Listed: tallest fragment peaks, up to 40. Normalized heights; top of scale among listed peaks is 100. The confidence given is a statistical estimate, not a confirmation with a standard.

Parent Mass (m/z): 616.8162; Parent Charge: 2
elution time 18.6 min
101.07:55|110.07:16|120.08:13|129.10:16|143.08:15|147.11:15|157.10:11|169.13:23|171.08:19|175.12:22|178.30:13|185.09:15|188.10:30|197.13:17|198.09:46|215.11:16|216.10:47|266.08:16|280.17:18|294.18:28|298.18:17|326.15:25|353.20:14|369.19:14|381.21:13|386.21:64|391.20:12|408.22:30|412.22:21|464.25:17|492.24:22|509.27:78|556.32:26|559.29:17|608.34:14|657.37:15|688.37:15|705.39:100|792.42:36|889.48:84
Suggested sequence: NTQPSPVTNFK
Confidence: 0.99
Next best: none
Monoisotopic mass: 1231.6197 Da
Error: -1.5 ppm
Matched intensity: 77%
Bonds covered: 9 of 10
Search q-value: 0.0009
Protein: EGF-like domain-containing protein (O3P69_018879, A0AAW0SV96)
Location: 34-44
Observed mass: 1231.618 Da
Cleavage: one end was not made by the enzyme
Stretches of unproven order: N1-T2
What each peak is: 147.11 (y_1), 294.18 (y_2), 408.22 (y_3), 509.27 (y_4), 608.34 (y_5), 705.39 (y_6), 353.20 (y_6^2), 792.42 (y_7), 889.48 (y_8), 216.10 (b_2), 129.10 (y_1-H2O), 391.20 (y_3-NH3), 492.24 (y_4-NH3), 688.37 (y_6-NH3), 198.09 (b_2-H2O), 326.15 (b_3-H2O), 188.10 (a_2), 157.10 (PS-CO internal), 169.13 (PV-CO internal), 185.09 (PS internal), 197.13 (PV internal), 280.17 (PVT-H2O internal), 298.18 (PVT internal), 381.21 (PSPV internal), 412.22 (PVTN internal), 559.29 (PVTNF internal), 101.07 (imm. Q), 120.08 (imm. F)

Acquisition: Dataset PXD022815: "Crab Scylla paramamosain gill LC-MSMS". This one is from Scylla paramamosain. The enzyme used for digestion was trypsin. Mass spectrometer: Orbitrap Fusion Lumos. Fragmentation method: HCD.